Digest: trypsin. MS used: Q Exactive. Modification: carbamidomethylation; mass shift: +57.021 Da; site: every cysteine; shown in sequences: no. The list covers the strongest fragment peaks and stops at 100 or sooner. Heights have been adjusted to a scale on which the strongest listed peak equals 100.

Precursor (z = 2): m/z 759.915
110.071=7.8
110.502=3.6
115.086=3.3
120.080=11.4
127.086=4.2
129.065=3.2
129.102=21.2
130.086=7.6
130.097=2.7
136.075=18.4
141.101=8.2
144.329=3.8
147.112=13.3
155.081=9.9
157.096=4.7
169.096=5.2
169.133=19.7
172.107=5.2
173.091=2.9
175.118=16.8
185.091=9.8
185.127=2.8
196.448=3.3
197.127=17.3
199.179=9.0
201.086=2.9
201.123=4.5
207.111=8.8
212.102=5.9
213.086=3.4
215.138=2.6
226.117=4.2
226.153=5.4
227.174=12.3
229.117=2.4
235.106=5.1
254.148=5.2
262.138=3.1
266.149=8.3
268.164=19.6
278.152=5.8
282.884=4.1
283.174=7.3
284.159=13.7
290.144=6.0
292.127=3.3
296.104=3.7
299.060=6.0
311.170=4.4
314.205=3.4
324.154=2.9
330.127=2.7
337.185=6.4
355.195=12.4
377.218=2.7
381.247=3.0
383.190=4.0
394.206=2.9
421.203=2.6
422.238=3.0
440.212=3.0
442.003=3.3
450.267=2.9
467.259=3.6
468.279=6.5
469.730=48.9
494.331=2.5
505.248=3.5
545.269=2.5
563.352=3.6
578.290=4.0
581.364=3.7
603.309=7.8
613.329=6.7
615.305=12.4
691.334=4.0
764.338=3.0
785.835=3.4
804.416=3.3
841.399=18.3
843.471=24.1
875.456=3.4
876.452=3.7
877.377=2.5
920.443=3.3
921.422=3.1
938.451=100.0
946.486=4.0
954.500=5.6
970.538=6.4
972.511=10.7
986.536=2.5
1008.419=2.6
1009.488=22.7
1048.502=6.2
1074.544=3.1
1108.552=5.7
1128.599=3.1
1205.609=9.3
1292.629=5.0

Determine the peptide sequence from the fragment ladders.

Precursor neutral mass is 1517.815 Da (m/z 759.915, charge state 2+).

Series: y; read from: C-terminus; start: water plus a proton (19.018):
y1 175.118: +156.100 = R
y2 290.144: +115.026 = D
y ion 615.305: +325.161 = a stretch of undetermined residues
y ion 841.399: +226.094 = a gap that could be E + P
y ion 938.451: +97.052 = P
y ion 1009.488: +71.037 = A
y ion 1108.552: +99.064 = V
y ion 1205.609: +97.057 = P
y ion 1292.629: +87.020 = S
From the final y ion to the full peptide (MH+): 226.19 = a stretch of undetermined residues

b ladder, read from the N-terminal end, beginning with a proton (1.007):
b2 227.174: +226.167 = a gap consistent with L/I + L/I
b3 314.205: +87.031 = S
b ion 581.364: +267.159 = a stretch of undetermined residues

What the steps support is {226.167}SPVAP{226.094}{325.161}DR; they leave the rest open.

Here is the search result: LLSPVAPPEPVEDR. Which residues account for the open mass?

Gap 226.167 -> LL (226.168)
Gap 226.094 -> PE (226.095)
Gap 325.161 -> PVE (325.164)
The whole peptide comes to 1517.809 Da, against 1517.815 measured.

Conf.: 0.99
Ions assigned:
175.118: y1+
290.144: y2+
615.305: y5+
841.399: y7+
421.203: y7++
938.451: y8+
469.730: y8++
1009.488: y9+
505.248: y9++
1108.552: y10+
1205.609: y11+
603.309: y11++
1292.629: y12+
227.174: b2+
314.205: b3+
581.364: b6+
920.443: y8-H2O+
921.422: y8-NH3+
563.352: b6-H2O+
199.179: a2+
266.149: int. APP
268.164: int. PVA
284.159: int. SPV
324.154: int. PPE
355.195: int. SPVA